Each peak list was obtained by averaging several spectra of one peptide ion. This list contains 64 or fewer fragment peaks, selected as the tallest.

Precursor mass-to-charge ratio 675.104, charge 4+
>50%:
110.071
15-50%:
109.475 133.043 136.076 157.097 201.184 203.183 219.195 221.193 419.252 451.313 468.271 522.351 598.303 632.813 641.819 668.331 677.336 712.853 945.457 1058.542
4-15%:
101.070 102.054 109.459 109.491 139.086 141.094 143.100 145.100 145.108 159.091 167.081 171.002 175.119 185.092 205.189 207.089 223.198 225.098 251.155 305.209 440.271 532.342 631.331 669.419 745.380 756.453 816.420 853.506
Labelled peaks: immonium E at 102.054; immonium H at 110.071; immonium C(cam) at 133.043; immonium Y at 136.076; internal PS-28 at 157.097; internal PS-18 at 167.081; internal PS at 185.092; internal HS-18 at 207.089; internal HS at 225.098; tag ion at 305.209; y(1) at 451.313; b(1) at 468.271; y(2) at 522.351; b(7)^2 at 598.303; b(2) at 631.331; b(8)-18^2 at 632.813; b(8)^2 at 641.819; b(9)-18^2 at 668.331; y(3) at 669.419; b(9)^2 at 677.336; b(10)^2 at 712.853; b(3) at 745.380; y(4) at 756.453; b(4) at 816.420; y(5) at 853.506; b(5) at 945.457; b(6) at 1058.542
Best hit: (itraq8)-YYNAEIHSAAFC(cam)LPSFAK(itraq8)
Certainty: 99%
Modified residues: an iTRAQ 8-plex tag on the N-terminus, carbamidomethylation on C12 and an iTRAQ 8-plex tag on K18
Formula: C111[13C]14H185N29[15N]2O33S
Cleavages seen: 15 of 17
Protein match: Spermidine synthase 2 (SPDSYN2, O48661)
Location: 315-332
Order taken from the database: F11-L13

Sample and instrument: The sample was obtained from Arabidopsis thaliana. Tandem mass spectra were obtained by HCD.